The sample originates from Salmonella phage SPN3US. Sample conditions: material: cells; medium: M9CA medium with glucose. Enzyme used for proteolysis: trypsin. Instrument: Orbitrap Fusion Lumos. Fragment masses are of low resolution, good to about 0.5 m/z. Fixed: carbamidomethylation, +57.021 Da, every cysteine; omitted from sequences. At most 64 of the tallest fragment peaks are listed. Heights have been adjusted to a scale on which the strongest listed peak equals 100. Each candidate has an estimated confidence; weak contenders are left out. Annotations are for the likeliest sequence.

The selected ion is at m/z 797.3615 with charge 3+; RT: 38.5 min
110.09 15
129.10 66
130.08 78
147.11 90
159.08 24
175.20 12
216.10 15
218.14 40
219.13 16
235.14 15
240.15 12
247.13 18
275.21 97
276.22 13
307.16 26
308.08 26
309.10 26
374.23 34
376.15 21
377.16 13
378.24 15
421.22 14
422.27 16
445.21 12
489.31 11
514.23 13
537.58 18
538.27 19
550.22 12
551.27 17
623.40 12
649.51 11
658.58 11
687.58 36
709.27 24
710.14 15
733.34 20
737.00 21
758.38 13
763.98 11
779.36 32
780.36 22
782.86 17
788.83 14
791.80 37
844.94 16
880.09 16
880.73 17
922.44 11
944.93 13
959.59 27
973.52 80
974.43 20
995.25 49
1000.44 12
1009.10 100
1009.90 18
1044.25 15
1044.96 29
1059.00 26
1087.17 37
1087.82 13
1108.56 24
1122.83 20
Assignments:
147.11 y1 +K
218.14 y2 +A
275.21 y3 +G
374.23 y4 +V
445.21 y5 +A
709.27 y14++
844.94 y16++ +RD
687.58 y19+++ +QQD
216.10 b2 +TN
737.00 b13++
973.52 b17++
1009.10 b18++ +A
1087.17 b20++ +VG
1122.83 b21++ +A
129.10 y1-H2O
130.08 y1-NH3
159.08 imm. W
Proposed sequence: TNDQQDRDGNGDRAESWAVGAK [99%]
Molecular formula: C95H148N34O39 | Calculated mass: 2389.0643 Da | Mass error: -0.7 ppm | Intensity explained: 48% | Order not shown by the fragments: T1-N2, Q4-D6, R7-D8, G9-R13, A14-W17